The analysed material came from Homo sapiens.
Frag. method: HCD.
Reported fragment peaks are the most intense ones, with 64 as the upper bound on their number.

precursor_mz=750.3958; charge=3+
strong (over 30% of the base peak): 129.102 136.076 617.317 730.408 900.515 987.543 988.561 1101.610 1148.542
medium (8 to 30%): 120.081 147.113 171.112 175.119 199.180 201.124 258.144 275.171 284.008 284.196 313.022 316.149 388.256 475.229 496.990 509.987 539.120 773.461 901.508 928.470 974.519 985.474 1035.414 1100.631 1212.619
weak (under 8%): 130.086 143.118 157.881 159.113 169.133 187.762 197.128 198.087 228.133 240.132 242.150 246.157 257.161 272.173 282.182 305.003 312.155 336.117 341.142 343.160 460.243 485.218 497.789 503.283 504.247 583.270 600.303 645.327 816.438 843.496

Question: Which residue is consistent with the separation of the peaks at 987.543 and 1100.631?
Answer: A residue mass of 113.084, that of leucine or isoleucine (L/I), matches the observed gap of 113.088.

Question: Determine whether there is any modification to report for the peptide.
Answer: Yes. The peptide carries the following: oxidation on M6.

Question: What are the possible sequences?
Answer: VRGSAM(+15.99)PVDGYISGLLNDIQK
Confidence: very likely, 90%

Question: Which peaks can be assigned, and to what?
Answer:
* 987.543 = y9
* 136.076 = immonium Y
* 730.408 = y6
* 900.515 = y8
* 129.102 = y1-H2O
* 120.081 = b2-NH3++
* 147.113 = y1
* 258.144 = y2-NH3
* 201.124 = IS internal
* 1100.631 = y10
* 388.256 = y3
* 171.112 = GL internal
* 284.196 = GLL internal
* 275.171 = y2
* 843.496 = y7
* 312.155 = PVD internal
* 645.327 = PVDGYI internal
* 343.160 = LND internal
* 169.133 = PV-CO internal
* 257.161 = y2-H2O
* 503.283 = y4
* 228.133 = LN internal
* 336.117 = DGY internal
* 816.438 = y15++
* 197.128 = PV internal
* 242.150 = IQ internal
* 143.118 = GL-CO internal
* 130.086 = y1-NH3

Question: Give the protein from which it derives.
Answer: Serine/threonine-protein kinase PAK 6 (PAK6, Q9NQU5), residues 71 to 91.

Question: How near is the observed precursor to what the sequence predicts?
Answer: theoretical_mz=750.3913; error=+6.0 ppm.

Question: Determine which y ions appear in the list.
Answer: y1, y2, y3, y4, y6, y7, y8, y9, y10 and y15.

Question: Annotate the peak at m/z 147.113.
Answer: The signal at m/z 147.113 is annotated y1: the last residue (K), charge 1+.